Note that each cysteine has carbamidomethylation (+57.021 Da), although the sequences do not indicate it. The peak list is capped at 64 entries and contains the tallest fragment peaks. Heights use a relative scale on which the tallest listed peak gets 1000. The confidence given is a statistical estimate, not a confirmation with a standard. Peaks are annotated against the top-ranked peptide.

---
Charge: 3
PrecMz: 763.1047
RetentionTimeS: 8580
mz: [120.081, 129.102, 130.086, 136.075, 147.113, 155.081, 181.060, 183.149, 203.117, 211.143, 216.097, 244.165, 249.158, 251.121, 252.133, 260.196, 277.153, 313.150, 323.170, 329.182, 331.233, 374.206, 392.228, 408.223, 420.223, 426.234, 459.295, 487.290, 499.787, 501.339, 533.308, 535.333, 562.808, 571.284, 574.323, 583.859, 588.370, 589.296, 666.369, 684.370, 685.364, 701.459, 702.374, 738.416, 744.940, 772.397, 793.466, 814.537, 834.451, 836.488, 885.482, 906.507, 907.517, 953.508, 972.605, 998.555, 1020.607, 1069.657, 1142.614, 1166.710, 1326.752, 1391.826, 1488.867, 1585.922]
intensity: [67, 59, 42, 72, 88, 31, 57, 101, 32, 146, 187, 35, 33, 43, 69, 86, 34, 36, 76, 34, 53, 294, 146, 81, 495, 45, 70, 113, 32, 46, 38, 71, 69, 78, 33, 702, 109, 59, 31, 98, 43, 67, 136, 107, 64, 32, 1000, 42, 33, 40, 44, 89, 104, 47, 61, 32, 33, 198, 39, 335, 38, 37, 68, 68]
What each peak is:
147.113 y1 +K
260.196 y2 +L
331.233 y3 +A
501.339 y5 +GL
588.370 y6 +S
701.459 y7 +L
814.537 y8 +L
972.605 y10 +SA
1069.657 y11 +P
535.333 y11(2+)
1166.710 y12 +P
583.859 y12(2+)
1391.826 y15 +GPA
1488.867 y16 +P
744.940 y16(2+)
1585.922 y17 +P
793.466 y17(2+)
216.097 b2 +SQ
313.150 b3 +P
426.234 b4 +L
589.296 b5 +Y
702.374 b6 +L
953.508 b9 +PPG
129.102 y1-H2O
130.086 y1-NH3
408.223 b4-H2O
571.284 b5-H2O
684.370 b6-H2O
155.081 internal PG
183.149 internal PL-CO
211.143 internal PL
249.158 internal LY-CO
252.133 internal PPG
277.153 internal LY
323.170 internal PGPA
329.182 internal SGLA
374.206 internal PLY
420.223 internal PPGPA
487.290 internal PLYL
136.075 Imm-Y
Rank 1: SQPLYLPPGPAPPSALLSGLALK [99%]
Modified residues: none; Molecular formula: C108H175N25O29; Calculated mass: 2286.2988 Da; Mass error: -2.8 ppm; Matched intensity: 81%; Backbone bonds with an ion: 18 of 22; Protein: Protein PRRC2A (PRRC2A, P48634); Position in protein: 1876-1898; Organism: Homo sapiens

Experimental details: Sample origin: Homo sapiens. Sample details: run type: fraction series; strain: HEK293; material: cells; dose: 1 mg peptide; fraction: 06. enzyme=trypsin. Acquired with HCD fragmentation.